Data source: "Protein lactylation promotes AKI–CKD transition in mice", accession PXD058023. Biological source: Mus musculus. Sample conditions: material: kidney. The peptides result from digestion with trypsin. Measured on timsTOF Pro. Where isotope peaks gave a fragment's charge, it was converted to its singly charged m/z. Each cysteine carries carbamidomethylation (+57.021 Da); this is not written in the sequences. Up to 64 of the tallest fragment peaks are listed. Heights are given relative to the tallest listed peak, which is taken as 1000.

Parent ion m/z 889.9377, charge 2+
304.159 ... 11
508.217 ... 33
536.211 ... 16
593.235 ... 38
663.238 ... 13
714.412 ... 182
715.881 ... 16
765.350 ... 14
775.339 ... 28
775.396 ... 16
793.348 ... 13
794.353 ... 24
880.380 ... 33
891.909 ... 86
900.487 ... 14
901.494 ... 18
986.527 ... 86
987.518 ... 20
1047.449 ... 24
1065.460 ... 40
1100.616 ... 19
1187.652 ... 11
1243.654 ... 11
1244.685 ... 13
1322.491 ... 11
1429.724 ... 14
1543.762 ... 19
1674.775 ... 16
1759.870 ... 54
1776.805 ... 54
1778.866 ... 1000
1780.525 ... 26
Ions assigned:
304.159: y2
714.412: y5
986.527: y8
1243.654: y11
1429.724: y12
536.211: b4
593.235: b5
793.348: b7
880.380: b8
1065.460: b10
775.339: b7-H2O
1047.449: b10-H2O
508.217: a4
765.350: a7
1778.866: prec
Plausible peptides:
1. FSDWGSLSGQPK[+86.0368]VER - probable, 90%
Chemical formula: C79H119N21O26; Theoretical neutral mass: 1777.8635 Da; Precursor mass error: -1.5 ppm; Protein match: Low-density lipoprotein receptor-related protein 2 (Lrp2, A2ARV4); Position in protein: 525-539; Organism: Mus musculus; Observed mass: 1777.861 Da; Order taken from the database: F1-D3, S6-L7, G9-Q10, P11-V13, E14-R15